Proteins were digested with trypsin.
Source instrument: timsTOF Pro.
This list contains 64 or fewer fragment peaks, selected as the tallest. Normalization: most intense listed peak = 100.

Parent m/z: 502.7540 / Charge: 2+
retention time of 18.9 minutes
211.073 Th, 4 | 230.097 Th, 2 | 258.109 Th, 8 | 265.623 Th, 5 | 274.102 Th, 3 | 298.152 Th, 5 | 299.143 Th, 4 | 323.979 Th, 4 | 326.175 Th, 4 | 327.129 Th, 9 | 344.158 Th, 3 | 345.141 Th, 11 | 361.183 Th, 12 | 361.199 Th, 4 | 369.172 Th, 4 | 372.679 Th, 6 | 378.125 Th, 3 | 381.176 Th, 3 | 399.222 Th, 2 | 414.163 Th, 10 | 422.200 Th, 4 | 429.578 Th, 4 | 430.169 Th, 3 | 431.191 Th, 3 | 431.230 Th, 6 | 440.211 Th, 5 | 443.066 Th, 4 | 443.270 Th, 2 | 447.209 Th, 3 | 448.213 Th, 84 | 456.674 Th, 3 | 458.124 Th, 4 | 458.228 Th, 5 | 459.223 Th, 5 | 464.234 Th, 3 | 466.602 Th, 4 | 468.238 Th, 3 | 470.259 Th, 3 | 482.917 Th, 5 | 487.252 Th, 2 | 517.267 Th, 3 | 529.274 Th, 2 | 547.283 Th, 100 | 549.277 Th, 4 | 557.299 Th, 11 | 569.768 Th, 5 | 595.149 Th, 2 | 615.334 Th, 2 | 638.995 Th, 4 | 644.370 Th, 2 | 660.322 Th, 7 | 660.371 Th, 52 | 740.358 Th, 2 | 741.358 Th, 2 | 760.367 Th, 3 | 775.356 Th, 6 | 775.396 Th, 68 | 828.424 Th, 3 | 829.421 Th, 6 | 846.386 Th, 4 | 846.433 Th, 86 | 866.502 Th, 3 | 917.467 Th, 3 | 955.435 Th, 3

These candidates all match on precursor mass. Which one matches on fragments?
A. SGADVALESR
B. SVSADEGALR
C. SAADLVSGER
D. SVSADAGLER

C
Matches among the b and y ions: 1 for A, 2 for B, 10 for C and 2 for D.

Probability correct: 99%
Explained peaks: {"y5+": 547.28, "y8+": 846.43, "y4+": 448.21, "y7+": 775.40, "y6+": 660.37, "y3+": 361.18, "b4+": 345.14, "b6+": 557.30, "b4-H2O+": 327.13, "int. AAD": 258.11, "b5+": 458.23, "b5-H2O+": 440.21, "int. SGE": 274.10, "y4-NH3+": 431.19, "y9+": 917.47, "y8-H2O+": 828.42, "y3-NH3+": 344.16, "y5-H2O+": 529.27, "int. ADLV": 399.22}